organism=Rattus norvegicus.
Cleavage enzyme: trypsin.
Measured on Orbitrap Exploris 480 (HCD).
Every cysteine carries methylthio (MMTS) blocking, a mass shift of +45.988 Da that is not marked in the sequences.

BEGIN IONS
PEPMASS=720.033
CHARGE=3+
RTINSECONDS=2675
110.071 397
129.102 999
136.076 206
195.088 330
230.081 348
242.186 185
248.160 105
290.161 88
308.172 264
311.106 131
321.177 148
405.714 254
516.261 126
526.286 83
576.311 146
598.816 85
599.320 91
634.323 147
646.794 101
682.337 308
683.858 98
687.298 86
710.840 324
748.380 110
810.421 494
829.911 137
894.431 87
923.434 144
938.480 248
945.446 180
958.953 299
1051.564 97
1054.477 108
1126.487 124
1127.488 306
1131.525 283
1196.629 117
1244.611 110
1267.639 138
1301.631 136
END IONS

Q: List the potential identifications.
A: IKEEYEVSELGAPHGSASVR
Match confidence: 0.99

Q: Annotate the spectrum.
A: 110.071 (Imm-H) | 136.076 (Imm-Y) | 242.186 (b2) | 405.714 (y8++) | 526.286 (y11++) | 576.311 (y6) | 634.323 (y13++) | 682.337 (y19+++) | 683.858 (y14++) | 748.380 (y15++) | 810.421 (y8) | 829.911 (y16++) | 894.431 (y17++) | 938.480 (y10) | 958.953 (y18++) | 1051.564 (y11) | 1267.639 (y13)